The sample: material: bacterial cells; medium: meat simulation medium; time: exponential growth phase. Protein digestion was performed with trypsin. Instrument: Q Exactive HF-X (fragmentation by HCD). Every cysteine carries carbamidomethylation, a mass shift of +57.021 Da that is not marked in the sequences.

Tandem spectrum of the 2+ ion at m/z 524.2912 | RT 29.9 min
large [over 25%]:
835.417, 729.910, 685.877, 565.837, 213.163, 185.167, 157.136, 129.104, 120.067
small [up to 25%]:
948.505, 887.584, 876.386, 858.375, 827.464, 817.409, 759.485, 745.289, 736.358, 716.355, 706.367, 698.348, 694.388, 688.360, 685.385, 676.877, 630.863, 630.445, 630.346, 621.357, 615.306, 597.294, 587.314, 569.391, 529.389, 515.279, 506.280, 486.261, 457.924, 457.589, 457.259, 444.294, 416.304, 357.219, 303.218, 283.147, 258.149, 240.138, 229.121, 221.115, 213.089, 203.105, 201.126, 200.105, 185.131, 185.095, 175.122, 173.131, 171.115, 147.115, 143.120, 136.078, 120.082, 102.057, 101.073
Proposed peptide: VIEKVEETT (confidence 99%)
Modifications: none; Monoisotopic mass: 1046.5496 Da; Mass error: +17.4 ppm; Share of listed intensity explained: 34%; Bond coverage: 5 of 8; Taxon: Carnobacterium maltaromaticum; Neutral mass: 1046.568 Da; Residues whose order the peaks leave open: K4-E7
Ions assigned:
mz,ion
120.067,y1
221.115,y2
706.367,y6
835.417,y7
948.505,y8
213.163,b2
827.464,b7
102.057,y1-H2O
203.105,y2-H2O
688.360,y6-H2O
817.409,y7-H2O
185.167,a2
357.219,int EKV
486.261,int EKVE